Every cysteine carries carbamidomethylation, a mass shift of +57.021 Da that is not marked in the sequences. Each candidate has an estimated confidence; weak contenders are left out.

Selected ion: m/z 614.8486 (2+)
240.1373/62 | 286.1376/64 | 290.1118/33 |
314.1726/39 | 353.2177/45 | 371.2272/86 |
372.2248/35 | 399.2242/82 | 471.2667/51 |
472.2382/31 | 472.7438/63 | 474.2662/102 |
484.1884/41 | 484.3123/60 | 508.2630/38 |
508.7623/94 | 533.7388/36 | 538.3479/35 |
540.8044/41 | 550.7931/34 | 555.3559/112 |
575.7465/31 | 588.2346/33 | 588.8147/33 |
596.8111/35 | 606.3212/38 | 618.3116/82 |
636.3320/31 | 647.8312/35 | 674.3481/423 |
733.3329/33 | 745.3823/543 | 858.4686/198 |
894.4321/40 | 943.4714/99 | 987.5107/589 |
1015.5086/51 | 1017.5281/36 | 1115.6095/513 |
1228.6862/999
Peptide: LKELAAELGER (high, 99%)
Modifications: none
Formula: C53H93N15O18
Share of listed intensity explained: 74%
Bonds covered: 6 of 10
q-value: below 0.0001
Source protein: 3-oxoacyl-[acyl-carrier-protein] reductase (fabG, Q57EQ9)
Residues the ladder does not order: A6-E7, L8-R11
Annotated peaks:
314.1726  int ELA
353.2177  b3-H2O
371.2272  b3
474.2662  y4
484.3123  b4
555.3559  b5
674.3481  y6
745.3823  y7
858.4686  y8
987.5107  y9
1115.6095  y10
1228.6862  precursor

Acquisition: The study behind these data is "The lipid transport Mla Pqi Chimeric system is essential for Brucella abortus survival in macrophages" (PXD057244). organism=Brucella abortus. The study characterises Mpc, a lipid transport complex with homology to the Mla and Pqi systems, in Brucella abortus, looking at its roles in envelope stress tolerance, macrophage survival and outer membrane vesicle lipid composition. This proteomics dataset is a Strep-tag pull-down of MpcA from a strain carrying chromosomal MpcA-StrepTag, used to identify its interaction partners. Sample conditions: material: cell lysate; extract: Strep-tag affinity pull-down of MpcA (MagStrep XT beads). Protease for the digest: trypsin. Instrument: timsTOF Pro.